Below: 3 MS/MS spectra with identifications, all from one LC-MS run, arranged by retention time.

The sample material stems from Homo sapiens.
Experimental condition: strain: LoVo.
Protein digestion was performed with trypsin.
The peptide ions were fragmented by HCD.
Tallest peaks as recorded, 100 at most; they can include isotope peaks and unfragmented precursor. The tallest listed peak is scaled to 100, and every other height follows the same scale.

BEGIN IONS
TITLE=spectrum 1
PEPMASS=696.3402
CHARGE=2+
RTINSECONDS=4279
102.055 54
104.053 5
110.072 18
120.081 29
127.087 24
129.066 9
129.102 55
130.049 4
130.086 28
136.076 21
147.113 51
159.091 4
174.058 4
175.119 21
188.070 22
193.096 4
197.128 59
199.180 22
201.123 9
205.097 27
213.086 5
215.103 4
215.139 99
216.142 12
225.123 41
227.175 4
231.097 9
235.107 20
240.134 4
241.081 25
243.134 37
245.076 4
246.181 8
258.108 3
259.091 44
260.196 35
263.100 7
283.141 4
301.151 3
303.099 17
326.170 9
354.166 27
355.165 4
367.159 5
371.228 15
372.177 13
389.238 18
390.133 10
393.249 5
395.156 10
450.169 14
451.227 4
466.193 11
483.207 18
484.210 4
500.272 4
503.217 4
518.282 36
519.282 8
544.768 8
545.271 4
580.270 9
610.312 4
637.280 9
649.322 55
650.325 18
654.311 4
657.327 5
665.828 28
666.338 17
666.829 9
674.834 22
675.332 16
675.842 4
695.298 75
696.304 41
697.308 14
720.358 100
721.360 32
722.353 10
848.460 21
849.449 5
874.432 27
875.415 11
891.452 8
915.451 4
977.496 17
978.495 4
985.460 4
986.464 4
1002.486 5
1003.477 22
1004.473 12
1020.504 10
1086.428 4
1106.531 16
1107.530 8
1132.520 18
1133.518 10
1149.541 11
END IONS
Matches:
#1 ELEEK[Carbamyl]AMEELK [0.99]
Source protein: Kinesin-like protein KIF2C (KIF2C, Q99661)
Protein positions: 643-653
Annotated peaks: 147.113: y1, 260.196: y2, 389.238: y3, 518.282: y4, 649.322: y5, 720.358: y6, 891.452: y7, 1020.504: y8, 1149.541: y9, 243.134: b2, 372.177: b3, 129.102: y1-18, 130.086: y1-17, 371.228: y3-18, 500.272: y4-18, 874.432: y7-17, 1002.486: y8-18, 1003.477: y8-17, 1132.520: y9-17, 225.123: b2-18, 354.166: b3-18, 483.207: b4-18, 654.311: b5-18, 102.055: a1, 215.139: a2, 231.097: internal EE-28, 241.081: internal EE-18, 259.091: internal EE, 283.141: internal EK[Carbamyl]-18, 301.151: internal EK[Carbamyl], 390.133: internal MEE, 503.217: internal MEEL, 104.053: imm M, 216.142: a2 isotope, 484.210: b4-18 isotope, 519.282: y4 isotope, 650.325: y5 isotope, 721.360: y6 isotope, 1004.473: y8-17 isotope, 1133.518: y9-17 isotope

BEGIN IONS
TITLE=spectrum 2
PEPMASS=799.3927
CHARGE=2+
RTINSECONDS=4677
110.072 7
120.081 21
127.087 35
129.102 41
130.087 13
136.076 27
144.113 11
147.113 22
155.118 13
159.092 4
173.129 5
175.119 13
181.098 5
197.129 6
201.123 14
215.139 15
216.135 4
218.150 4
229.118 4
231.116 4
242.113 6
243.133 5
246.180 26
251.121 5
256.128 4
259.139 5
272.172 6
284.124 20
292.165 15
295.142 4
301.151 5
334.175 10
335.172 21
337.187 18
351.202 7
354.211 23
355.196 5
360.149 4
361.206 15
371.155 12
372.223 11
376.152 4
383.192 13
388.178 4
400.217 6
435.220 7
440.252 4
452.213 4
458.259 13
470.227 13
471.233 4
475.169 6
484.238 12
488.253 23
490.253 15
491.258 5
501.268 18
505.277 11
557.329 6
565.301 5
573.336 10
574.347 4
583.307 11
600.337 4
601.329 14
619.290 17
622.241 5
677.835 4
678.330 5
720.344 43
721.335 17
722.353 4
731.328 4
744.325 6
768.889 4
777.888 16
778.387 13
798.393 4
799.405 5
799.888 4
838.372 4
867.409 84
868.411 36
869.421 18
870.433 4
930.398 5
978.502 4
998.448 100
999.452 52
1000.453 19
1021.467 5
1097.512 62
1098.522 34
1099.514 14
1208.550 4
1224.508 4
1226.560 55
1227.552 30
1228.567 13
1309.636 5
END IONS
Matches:
#1 [Carbamyl]-LSKEVMFTEEDVK [0.90]
#2 LSK[Carbamyl]EVMFTEEDVK [0.05]
The peaks do not settle the modification site.
Annotated peaks (first sequence): 147.113: y1, 246.180: y2, 361.206: y3, 490.253: y4, 619.290: y5, 720.344: y6, 867.409: y7, 998.448: y8, 1097.512: y9, 1226.560: y10, 677.835: y11^2+, 721.335: y12^2+, 372.223: b3, 501.268: b4, 600.337: b5, 130.087: y1-17, 1208.550: y10-18, 354.211: b3-18, 355.196: b3-17, 484.238: b4-17, 583.307: b5-17, 129.102: a1, 216.135: a2, 201.123: internal EV-28, 229.118: internal EV, 231.116: internal VM, 475.169: internal TEED, 488.253: internal KEVM, 120.081: imm F, 491.258: y4 isotope, 868.411: y7 isotope, 869.421: y7 2nd isotope, 999.452: y8 isotope, 1000.453: y8 2nd isotope, 1098.522: y9 isotope, 1227.552: y10 isotope

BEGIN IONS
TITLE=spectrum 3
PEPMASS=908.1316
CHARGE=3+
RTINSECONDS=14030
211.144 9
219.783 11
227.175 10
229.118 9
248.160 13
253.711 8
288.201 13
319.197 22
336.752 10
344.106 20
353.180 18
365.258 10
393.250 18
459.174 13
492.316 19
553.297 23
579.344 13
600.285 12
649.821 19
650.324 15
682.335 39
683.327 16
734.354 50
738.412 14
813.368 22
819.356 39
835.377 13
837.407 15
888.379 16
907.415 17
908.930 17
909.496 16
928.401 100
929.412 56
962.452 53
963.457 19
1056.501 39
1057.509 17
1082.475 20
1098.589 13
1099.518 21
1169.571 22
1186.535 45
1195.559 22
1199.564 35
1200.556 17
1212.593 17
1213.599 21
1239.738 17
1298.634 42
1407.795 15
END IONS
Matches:
#1 TTSSQWQSPPVVVILK[Carbamyl]DMESFATK [0.90]
Source protein: Origin recognition complex subunit 3 (ORC3, Q9UBD5)
Protein positions: 205-228
Annotated peaks: 248.160: y2, 319.197: y3, 553.297: y5, 682.335: y6, 813.368: y7, 928.401: y8, 1099.518: y9, 1212.593: y10, 819.356: b7, 1199.564: b11, 1298.634: b12, 1195.559: y10-17, 888.379: b8-18, 1082.475: b10-18, 227.175: internal IL, 393.250: internal PPVV, 492.316: internal PPVVV, 929.412: y8 isotope, 1213.599: y10 isotope